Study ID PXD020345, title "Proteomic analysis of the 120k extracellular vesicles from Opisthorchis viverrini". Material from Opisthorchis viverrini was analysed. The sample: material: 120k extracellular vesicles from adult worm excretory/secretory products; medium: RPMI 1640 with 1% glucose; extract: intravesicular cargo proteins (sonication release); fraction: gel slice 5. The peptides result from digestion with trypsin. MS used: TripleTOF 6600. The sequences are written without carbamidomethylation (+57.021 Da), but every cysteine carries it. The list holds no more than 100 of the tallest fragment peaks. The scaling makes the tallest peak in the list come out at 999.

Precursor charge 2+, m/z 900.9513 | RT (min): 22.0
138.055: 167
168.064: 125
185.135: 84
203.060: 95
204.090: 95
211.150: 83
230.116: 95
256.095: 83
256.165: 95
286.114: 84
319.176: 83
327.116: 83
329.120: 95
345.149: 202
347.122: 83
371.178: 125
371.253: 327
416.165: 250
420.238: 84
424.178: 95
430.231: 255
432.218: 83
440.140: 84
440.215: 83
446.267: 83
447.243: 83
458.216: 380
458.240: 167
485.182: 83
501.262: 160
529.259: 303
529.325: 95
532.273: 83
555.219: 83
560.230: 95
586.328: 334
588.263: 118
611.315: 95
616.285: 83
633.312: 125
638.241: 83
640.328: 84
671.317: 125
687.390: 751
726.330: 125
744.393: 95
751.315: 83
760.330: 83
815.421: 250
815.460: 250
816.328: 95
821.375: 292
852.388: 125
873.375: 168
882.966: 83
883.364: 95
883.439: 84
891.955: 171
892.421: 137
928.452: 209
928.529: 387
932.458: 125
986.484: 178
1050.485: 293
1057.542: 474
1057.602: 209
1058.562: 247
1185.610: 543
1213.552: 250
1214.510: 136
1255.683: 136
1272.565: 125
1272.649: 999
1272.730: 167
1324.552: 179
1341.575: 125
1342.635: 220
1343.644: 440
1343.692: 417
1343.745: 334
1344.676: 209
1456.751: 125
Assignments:
m/z 371.253: y3 +PVR
m/z 586.328: y5 +TN
m/z 687.390: y6 +T
m/z 815.421: y7 +Q
m/z 928.529: y8 +L
m/z 1057.542: y9 +E
m/z 1185.610: y10 +Q
m/z 1272.649: y11 +S
m/z 1343.692: y12 +A
m/z 1456.751: y13 +I
m/z 230.116: b3 +AAS
m/z 345.149: b4 +D
m/z 458.216: b5 +I
m/z 529.259: b6 +A
m/z 616.285: b7 +S
m/z 873.375: b9 +QE
m/z 986.484: b10 +L
m/z 821.375: y15-NH3++
m/z 327.116: b4-H2O
m/z 440.215: b5-H2O
m/z 726.330: b8-H2O
m/z 430.231: a5
m/z 501.262: a6
m/z 891.955: parent-H2O++
m/z 892.421: parent-NH3++
m/z 1058.562: y9 isotope
m/z 1344.676: y12 isotope
ID: AASDIASQELQTTNPVR (secure, 99%)
Calculated monoisotopic mass: 1799.9014 Da
Backbone bonds with an ion: 11 of 16
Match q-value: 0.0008
Observed mass: 1799.888 Da